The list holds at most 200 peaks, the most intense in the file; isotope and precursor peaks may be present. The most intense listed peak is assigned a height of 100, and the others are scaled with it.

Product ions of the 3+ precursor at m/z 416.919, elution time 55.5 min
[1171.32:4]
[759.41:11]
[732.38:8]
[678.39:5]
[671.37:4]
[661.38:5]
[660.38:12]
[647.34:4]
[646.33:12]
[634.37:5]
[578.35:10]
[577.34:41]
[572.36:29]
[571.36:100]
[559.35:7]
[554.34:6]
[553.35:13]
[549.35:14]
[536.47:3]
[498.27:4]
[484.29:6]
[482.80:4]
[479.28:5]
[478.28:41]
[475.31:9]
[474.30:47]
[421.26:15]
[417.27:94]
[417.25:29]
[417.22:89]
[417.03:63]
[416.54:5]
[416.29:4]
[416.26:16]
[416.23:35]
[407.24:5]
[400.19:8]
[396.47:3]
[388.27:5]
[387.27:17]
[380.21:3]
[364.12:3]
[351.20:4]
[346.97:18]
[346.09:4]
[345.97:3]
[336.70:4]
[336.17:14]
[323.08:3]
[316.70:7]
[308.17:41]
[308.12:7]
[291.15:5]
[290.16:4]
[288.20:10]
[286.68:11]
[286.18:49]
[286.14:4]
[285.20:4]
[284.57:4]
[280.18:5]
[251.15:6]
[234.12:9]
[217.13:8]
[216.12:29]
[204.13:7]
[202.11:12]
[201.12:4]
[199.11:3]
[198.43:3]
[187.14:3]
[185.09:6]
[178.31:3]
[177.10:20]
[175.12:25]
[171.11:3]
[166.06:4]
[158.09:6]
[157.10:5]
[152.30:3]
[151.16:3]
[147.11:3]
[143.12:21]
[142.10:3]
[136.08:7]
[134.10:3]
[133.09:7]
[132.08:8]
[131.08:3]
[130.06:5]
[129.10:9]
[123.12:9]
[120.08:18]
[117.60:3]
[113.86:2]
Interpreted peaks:
175.12,y(1)
288.20,y(2)
387.27,y(3)
474.30,y(4)
571.36,y(5)
286.18,y(5)(2+)
336.70,y(6)(2+)
171.11,b(2)
308.17,b(3)
421.26,b(4)
478.28,b(5)
577.34,b(6)
678.39,b(7)
158.09,y(1)-17
553.35,y(5)-18
290.16,b(3)-18
660.38,b(7)-18
143.12,a(2)
280.18,a(3)
549.35,a(6)
129.10,internal GV-28
157.10,internal GV
185.09,internal PS
199.11,internal TP
201.12,internal VT
251.15,internal LH
286.14,internal TPS
407.24,internal HLGV
286.68,y(5)(2+) iso1
388.27,y(3) iso1
475.31,y(4) iso1
479.28,b(5) iso1
554.34,y(5)-18 iso1
572.36,y(5) iso1
578.35,b(6) iso1
661.38,b(7)-18 iso1
Putative IDs:
#1 GLHLGVTPSVIR (confidence 0.99)
Theoretical neutral mass: 1247.7350 Da
Explained intensity: 47%
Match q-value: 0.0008
Protein: Tripeptidyl-peptidase 1 (TPP1, O14773)
Residues: 195-206
Species: Homo sapiens
Precursor neutral mass: 1247.735 Da

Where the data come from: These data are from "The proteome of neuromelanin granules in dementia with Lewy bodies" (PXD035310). The sample was prepared from Homo sapiens. Proteolysis: trypsin. The measurements used Orbitrap Fusion Lumos as the mass spectrometer and HCD for fragmentation.